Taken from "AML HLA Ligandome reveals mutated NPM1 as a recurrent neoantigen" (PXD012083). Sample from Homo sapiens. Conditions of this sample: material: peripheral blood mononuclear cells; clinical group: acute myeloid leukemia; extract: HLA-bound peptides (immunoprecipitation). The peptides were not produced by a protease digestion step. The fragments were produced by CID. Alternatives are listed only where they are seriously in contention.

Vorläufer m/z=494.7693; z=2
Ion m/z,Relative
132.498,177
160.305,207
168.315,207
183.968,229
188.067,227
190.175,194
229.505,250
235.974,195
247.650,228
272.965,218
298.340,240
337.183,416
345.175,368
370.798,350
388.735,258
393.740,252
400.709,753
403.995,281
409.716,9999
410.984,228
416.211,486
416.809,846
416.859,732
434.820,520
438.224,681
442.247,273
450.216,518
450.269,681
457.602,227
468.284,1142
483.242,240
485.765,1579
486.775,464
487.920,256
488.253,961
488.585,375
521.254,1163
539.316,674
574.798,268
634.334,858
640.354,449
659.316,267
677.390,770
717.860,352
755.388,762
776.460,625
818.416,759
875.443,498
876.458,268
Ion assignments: 450.22 -> y4+; 521.25 -> y5+; 634.33 -> y6+; 818.42 -> y8+; 409.72 -> y8++; 875.44 -> y9+; 438.22 -> y9++; 468.28 -> b5+; 539.32 -> b6+; 640.35 -> b7+; 755.39 -> b8+; 442.25 -> b9++; 400.71 -> y8-H2O++; 337.18 -> b4-H2O+; 450.27 -> b5-H2O+; 485.77 -> prec-H2O++; 345.18 -> internal TDK; 416.21 -> internal ATDK
Interpretation: LGPSLATDKS
Match probability: 99%
PTMs: none
Chemical formula: C42H73N11O16
Calculated mass: 987.5237 Da
Error: +0.4 ppm
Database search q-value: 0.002
Protein match: Thioredoxin-related transmembrane protein 1 (TMX1, Q9H3N1)
Taxon: Homo sapiens
Measured neutral mass: 987.524 Da